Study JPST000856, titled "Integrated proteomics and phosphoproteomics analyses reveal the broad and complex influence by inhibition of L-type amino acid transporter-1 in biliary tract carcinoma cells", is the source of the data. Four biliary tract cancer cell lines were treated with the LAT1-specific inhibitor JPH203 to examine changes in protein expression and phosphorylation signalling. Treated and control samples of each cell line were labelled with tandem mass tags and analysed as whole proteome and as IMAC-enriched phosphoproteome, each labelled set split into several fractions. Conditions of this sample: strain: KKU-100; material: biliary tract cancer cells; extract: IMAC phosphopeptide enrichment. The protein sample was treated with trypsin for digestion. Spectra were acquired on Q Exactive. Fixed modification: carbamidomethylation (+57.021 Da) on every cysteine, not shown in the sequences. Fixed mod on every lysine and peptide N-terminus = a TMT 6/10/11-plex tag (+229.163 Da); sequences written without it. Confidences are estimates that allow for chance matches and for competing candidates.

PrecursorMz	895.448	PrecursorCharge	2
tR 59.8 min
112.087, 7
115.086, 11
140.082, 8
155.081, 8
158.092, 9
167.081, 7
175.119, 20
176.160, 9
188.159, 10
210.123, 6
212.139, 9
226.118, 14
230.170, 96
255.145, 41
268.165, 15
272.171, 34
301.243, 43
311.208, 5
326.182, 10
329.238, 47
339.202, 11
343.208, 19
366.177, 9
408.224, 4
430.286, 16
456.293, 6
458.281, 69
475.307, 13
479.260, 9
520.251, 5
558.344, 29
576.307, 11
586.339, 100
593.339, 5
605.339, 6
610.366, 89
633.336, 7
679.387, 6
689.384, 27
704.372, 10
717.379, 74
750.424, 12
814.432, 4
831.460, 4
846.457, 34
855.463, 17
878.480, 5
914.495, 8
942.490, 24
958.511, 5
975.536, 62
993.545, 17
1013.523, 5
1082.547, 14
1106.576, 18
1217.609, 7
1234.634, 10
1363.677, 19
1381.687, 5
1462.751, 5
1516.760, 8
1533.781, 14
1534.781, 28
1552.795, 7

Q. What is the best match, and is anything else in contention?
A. {"VEQMPQAS[Phospho]PGLAPR": "high, 99%"}

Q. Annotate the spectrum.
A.
immonium R-NH3: 112.087
int PG: 155.081
y1-NH3: 158.092
y1: 175.119
int PQ: 226.118
intact tag: 230.170
y2-NH3: 255.145
int PGL: 268.165
y2: 272.171
a1: 301.243
y3-NH3: 326.182
b1: 329.238
int PGLA: 339.202
y3: 343.208
a2: 430.286
y4: 456.293
b2: 458.281
a3: 558.344
b3: 586.339
y6-NH3: 593.339
y6: 610.366
y7-H3PO4: 679.387
a4: 689.384
b4: 717.379
y8-H3PO4: 750.424
b5: 814.432
precursor-H3PO4^2: 846.457
y9-H3PO4: 878.480
a6: 914.495
b6: 942.490
y10-H3PO4: 975.536
b7: 1013.523
b8-H3PO4: 1082.547
y11-H3PO4: 1106.576
y12-H3PO4: 1234.634
y13-H3PO4: 1363.677

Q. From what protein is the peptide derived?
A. MICAL-like protein 1 (MICALL1, Q8N3F8), residues 571 to 584.

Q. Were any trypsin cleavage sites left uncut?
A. None present.